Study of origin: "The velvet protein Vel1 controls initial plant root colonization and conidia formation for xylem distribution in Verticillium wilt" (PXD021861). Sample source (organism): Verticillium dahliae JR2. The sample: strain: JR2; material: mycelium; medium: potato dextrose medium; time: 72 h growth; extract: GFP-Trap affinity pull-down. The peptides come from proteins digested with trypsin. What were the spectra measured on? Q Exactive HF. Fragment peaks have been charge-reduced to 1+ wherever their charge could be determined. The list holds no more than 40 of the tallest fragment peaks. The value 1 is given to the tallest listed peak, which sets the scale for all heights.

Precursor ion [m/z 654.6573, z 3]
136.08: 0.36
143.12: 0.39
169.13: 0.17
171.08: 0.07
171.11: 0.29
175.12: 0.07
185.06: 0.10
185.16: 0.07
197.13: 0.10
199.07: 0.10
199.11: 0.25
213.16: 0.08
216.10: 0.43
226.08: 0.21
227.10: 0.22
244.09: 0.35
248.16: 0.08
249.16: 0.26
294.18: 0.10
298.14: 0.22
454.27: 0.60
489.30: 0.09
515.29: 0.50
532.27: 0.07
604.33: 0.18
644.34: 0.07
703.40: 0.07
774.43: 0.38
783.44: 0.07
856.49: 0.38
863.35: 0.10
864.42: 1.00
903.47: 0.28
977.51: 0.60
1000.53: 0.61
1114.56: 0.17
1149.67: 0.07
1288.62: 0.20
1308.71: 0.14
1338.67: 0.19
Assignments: 248.16 -> y2, 489.30 -> y4, 604.33 -> y5, 703.40 -> y6, 774.43 -> y7, 903.47 -> y8, 1000.53 -> y9, 863.35 -> b8, 249.16 -> a2, 298.14 -> PEA internal, 136.08 -> immonium Y
Rank 1: YLNANDGDVPEAVDQLTK [0.90] or NEFGLISSHLGYEPVGSR [0.05]
Precursor error: +6.2 ppm
Backbone bonds with an ion: 8 of 17
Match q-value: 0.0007
Protein match: Phosphatidylinositol transfer protein SFH5 (BJF96_g8047, A0A2J8BV69)
Protein positions: 147-164
Taxon: Verticillium dahliae
Observed mass: 1960.950 Da
Residues whose order the peaks leave open: Y1-D8, Q15-L16, T17-K18